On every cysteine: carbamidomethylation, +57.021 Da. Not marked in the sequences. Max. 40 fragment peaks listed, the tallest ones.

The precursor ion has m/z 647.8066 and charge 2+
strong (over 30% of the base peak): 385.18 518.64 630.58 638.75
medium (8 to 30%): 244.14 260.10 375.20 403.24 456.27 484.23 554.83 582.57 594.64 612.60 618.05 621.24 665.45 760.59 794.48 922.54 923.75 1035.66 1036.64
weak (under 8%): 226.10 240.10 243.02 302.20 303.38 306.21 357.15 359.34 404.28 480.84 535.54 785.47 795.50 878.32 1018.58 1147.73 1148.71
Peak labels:
303.38	y2
665.45	y5
794.48	y6
922.54	y7
1035.66	y8
518.64	y8²⁺
582.57	y9²⁺
260.10	b2
630.58	b5
1148.71	b9
1018.58	y8-NH3
484.23	b4-NH3
638.75	precursor-H2O²⁺
795.50	y6 isotope
1036.64	y8 isotope
Top hit: MQLQEACMRK
Confidence: 99%
Mods: only the fixed ones; Elemental formula: C51H91N17O16S3; Calculated mass: 1293.5992 Da; Error: -0.4 ppm; Share of listed intensity explained: 54%; Bond coverage: 7 of 9; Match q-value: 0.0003; Neutral mass: 1293.599 Da; Order not fixed by the main ion series: A6-M8

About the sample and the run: Digestion protease: trypsin. Fragment masses are of low resolution, good to about 0.5 m/z.